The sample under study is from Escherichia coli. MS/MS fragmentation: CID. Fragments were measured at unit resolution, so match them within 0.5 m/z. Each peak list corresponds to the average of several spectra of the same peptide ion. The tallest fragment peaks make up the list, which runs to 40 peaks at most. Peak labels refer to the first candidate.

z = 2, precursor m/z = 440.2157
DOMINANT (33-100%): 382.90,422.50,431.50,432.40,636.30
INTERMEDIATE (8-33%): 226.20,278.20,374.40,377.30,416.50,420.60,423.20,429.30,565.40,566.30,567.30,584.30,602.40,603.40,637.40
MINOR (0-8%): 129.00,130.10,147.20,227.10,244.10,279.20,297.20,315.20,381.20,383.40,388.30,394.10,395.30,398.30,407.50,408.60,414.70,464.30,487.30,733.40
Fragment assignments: y1 147.20 | y2 278.20 | y3 407.50 | y4 464.30 | y5 565.40 | y6 636.30 | y7^2 382.90 | b2 244.10 | b3 315.20 | b4 416.50 | b6 602.40 | b7 733.40 | b2-H2O 226.20 | b3-H2O 297.20 | b4-H2O 398.30 | b6-H2O 584.30 | a4 388.30 | precursor-H2O^2 431.50 | b6 iso1 603.40 | y6 iso1 637.40
Peptide call: DKATGEMK (very strong, 99%)
Modified residues: none
Formula: C35H62N10O14S
Explained intensity: 62%
Protein: Single-stranded DNA-binding protein (ssb, P0AGE0)
Position in protein: 43-50
Protein's organism: Escherichia coli
Residues the ladder does not order: none